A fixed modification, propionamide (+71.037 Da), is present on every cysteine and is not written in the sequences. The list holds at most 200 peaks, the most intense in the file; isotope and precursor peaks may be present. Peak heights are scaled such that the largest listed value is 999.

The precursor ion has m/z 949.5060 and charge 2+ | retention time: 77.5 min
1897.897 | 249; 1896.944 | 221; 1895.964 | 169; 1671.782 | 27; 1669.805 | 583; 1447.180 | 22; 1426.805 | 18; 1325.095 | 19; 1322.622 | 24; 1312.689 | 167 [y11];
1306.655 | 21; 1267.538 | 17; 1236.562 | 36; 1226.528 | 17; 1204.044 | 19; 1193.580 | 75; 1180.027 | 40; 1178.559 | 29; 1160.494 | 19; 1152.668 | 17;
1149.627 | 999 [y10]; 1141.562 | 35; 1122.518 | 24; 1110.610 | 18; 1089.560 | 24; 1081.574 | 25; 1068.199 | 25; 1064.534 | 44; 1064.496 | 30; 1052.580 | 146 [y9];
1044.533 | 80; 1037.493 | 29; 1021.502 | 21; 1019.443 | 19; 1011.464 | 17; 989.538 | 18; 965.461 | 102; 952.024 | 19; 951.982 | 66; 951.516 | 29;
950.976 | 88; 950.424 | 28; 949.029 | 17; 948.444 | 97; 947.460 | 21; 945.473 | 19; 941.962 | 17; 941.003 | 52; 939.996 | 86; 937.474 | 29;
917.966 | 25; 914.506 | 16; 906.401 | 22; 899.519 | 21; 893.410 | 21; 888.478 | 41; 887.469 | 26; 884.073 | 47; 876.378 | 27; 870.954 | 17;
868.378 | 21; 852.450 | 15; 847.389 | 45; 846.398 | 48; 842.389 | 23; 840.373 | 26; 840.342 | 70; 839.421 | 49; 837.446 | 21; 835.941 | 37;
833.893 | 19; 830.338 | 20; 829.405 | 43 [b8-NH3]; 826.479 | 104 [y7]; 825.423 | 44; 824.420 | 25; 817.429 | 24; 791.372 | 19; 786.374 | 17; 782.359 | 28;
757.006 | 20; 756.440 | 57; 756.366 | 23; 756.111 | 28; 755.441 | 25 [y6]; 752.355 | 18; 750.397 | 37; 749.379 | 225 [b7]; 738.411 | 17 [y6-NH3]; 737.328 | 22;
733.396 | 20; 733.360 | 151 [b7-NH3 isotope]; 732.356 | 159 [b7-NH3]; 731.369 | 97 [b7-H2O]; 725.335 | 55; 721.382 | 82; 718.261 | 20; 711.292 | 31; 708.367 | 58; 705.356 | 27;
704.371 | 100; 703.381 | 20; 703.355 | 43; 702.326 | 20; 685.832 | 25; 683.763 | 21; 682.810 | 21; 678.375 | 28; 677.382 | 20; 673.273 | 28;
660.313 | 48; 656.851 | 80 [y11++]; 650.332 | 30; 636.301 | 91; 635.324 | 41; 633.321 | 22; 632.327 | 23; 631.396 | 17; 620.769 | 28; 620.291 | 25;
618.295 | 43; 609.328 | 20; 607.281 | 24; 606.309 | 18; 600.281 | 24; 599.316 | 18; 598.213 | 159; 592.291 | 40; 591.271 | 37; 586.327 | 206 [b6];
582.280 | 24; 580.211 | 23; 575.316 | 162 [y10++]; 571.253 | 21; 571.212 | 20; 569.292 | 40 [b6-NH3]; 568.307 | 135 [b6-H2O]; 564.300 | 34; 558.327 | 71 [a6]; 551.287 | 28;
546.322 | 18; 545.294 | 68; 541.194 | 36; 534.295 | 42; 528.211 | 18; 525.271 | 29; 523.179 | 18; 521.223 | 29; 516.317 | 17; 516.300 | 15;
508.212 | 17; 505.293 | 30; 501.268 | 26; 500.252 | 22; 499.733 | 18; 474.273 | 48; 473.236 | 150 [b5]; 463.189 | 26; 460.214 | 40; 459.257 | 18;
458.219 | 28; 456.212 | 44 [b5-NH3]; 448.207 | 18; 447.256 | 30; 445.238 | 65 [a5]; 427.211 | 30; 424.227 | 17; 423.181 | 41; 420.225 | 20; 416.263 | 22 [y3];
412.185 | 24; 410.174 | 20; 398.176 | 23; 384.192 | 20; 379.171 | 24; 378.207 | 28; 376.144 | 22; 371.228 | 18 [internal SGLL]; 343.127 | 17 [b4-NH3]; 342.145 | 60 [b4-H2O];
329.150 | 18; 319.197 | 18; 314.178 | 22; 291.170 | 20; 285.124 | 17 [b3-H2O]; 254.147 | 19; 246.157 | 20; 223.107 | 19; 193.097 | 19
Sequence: NTSGLLYPPEAPELQIR 0.90
Calculated monoisotopic mass: 1896.9945 Da
Precursor mass error: +1.5 ppm
Matched intensity: 34%
Bonds covered: 7 of 16
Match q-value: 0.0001
From protein: Trafficking protein particle complex subunit 8 (TRAPPC8, Q9Y2L5)
Protein's organism: Homo sapiens
Precursor neutral mass: 1896.997 Da
Order not fixed by the main ion series: N1-L5, P9-E10, P12-L14, Q15-R17
Likely interfering peptide: IIPGADADVVVWDPEATK [z=2] - y3 319.197, y5 545.294, y7 846.398, b9 852.450, y8 945.473, b10 951.516, y9 1044.533, y16 1669.805

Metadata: Sample origin: Homo sapiens. Recorded for this sample: material: cerebral cortex; clinical group: chronic traumatic encephalopathy; extract: sarkosyl-insoluble fraction. The digestion used trypsin. Instrument = timsTOF Pro.